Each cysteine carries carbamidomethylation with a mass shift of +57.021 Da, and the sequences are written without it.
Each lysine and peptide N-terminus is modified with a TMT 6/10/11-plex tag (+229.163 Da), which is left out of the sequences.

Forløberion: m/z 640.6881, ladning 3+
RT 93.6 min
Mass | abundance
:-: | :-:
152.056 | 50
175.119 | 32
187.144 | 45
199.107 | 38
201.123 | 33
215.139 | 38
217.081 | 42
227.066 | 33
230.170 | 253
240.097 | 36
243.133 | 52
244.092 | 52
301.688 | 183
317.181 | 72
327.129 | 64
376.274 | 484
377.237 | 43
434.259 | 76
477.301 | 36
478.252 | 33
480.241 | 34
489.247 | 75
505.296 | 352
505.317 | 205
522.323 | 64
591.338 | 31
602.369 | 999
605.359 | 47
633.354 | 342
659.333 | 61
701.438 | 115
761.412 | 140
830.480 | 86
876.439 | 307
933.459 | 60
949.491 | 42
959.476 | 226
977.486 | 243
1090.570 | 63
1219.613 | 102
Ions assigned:
y1: 376.274
y2: 505.317
y3: 602.369
y3++: 301.688
y4: 701.438
y5: 830.480
b1: 377.237
b2: 434.259
b3: 505.296
b4: 633.354
b5: 761.412
b6: 876.439
b7: 977.486
b8: 1090.570
b9: 1219.613
b7-H2O: 959.476
a3: 477.301
a4: 605.359
a7: 949.491
int TI-CO: 187.144
int TI: 215.139
int DT: 217.081
int IE: 243.133
int QD: 244.092
intact tag: 230.170
Candidate: FGAQQDTIEVPEK
Chance of being right: 99%
Also possible: nothing close
Modified residues: only the fixed ones
Molecular formula: C80[13C]8H140N18[15N]2O27
Theoretical neutral mass: 1919.0406 Da
Intensity explained: 86%
Cleavages seen: 12 of 12
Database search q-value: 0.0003
Protein match: DNA replication licensing factor MCM2 (MCM2, P49736)
Neutral mass: 1919.042 Da

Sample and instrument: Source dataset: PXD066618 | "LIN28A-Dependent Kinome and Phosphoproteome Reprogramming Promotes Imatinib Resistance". Organism(s): Homo sapiens. Proteins were subjected to digestion with trypsin. Fragmentation: HCD; instrument: Q Exactive Plus.